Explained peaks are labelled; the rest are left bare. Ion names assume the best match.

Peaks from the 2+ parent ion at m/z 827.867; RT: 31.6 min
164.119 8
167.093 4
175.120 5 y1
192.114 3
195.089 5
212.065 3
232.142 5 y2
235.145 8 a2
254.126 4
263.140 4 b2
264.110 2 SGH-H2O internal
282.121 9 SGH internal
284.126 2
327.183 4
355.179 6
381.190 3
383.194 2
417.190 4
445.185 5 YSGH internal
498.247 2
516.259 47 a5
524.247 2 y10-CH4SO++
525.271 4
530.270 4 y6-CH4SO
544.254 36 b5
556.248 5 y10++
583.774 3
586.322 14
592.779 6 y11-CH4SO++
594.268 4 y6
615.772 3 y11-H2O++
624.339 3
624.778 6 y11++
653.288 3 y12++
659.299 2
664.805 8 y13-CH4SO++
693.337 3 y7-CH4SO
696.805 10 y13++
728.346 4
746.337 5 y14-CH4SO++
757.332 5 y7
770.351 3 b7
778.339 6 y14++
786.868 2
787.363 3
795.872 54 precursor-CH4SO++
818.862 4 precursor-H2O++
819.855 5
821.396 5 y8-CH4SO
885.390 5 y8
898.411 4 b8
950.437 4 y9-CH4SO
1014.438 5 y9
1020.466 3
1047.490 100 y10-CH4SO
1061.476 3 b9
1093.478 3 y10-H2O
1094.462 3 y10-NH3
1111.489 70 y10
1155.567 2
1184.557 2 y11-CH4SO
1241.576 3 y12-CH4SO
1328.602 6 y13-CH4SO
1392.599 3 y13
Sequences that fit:
#1 VYSGHPEQYSAGM[Oxidation]GR 0.99
Mods: oxidation on M13
Formula: C70H103N21O24S
Calculated monoisotopic mass: 1653.7206 Da
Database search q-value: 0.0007
Source protein: Forkhead box protein C2 (FOXC2, Q99958)
Taxon: Homo sapiens
Measured neutral mass: 1653.719 Da
Peptide ends: one end was not made by the enzyme

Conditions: The origin of the sample is Homo sapiens. Recorded for this sample: strain: HSkMC; material: skeletal muscle cells; genotype: overexpression of Flag-tagged cFeimin; treatment: adenoviral infection; bait Flag-cFeimin; time: 48 h differentiation; extract: anti-Flag (DYKDDDK) agarose pull-down; fraction: gel region 50-75 kDa. Enzyme used for proteolysis: trypsin. The measurements used Orbitrap Fusion as the mass spectrometer and HCD for fragmentation.